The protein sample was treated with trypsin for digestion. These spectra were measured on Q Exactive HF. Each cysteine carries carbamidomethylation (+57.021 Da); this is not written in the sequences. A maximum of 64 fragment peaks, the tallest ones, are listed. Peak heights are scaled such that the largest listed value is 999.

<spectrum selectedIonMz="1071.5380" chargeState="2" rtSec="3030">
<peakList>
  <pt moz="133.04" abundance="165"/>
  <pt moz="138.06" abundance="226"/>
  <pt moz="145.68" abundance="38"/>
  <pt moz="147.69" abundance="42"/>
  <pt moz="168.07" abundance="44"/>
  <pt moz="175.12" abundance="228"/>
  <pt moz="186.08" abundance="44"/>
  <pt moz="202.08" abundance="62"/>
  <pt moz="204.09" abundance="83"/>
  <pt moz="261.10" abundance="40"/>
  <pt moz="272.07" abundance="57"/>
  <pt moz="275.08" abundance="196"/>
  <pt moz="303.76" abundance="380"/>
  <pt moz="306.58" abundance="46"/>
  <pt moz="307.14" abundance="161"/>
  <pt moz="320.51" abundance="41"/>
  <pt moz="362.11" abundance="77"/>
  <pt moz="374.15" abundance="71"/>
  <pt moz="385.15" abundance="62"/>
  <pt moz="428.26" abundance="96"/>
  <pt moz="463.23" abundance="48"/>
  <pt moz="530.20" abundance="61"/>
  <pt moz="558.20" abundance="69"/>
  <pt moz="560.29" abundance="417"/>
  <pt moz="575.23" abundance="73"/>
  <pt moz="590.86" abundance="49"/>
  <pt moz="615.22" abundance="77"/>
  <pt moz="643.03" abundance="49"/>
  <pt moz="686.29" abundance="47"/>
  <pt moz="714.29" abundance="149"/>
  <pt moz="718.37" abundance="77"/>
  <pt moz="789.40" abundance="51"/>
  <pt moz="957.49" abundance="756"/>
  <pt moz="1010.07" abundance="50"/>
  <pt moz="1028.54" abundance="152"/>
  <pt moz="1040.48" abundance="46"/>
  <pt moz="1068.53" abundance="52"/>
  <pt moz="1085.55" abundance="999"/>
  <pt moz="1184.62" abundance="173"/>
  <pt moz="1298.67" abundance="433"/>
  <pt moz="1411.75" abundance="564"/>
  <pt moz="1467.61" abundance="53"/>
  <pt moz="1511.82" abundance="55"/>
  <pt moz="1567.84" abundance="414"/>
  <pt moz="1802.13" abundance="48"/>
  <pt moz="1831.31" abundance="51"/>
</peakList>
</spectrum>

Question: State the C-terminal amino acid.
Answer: Arginine [R].

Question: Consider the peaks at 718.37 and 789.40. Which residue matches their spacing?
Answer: Here the gap is 71.03, a match for alanine (A) with its residue mass of 71.04.

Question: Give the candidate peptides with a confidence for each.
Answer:
1. SNCNVGVINVGAPAAGMNAAVR | 0.99

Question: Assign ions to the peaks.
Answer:
* 1085.55 = y12
* 957.49 = y10
* 1411.75 = y15
* 1298.67 = y14
* 1567.84 = y17
* 175.12 = y1
* 275.08 = internal NC
* 1184.62 = y13
* 133.04 = imm C(cam)
* 714.29 = b7-17
* 718.37 = y7
* 362.11 = b3
* 615.22 = b6-17
* 575.23 = b5
* 374.15 = internal CNV
* 558.20 = b5-17
* 202.08 = b2
* 1068.53 = y12-17
* 789.40 = y8
* 1040.48 = b10-17

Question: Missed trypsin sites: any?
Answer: No, none.

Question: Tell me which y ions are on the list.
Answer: y1, y7, y8, y10, y12, y13, y14, y15 and y17.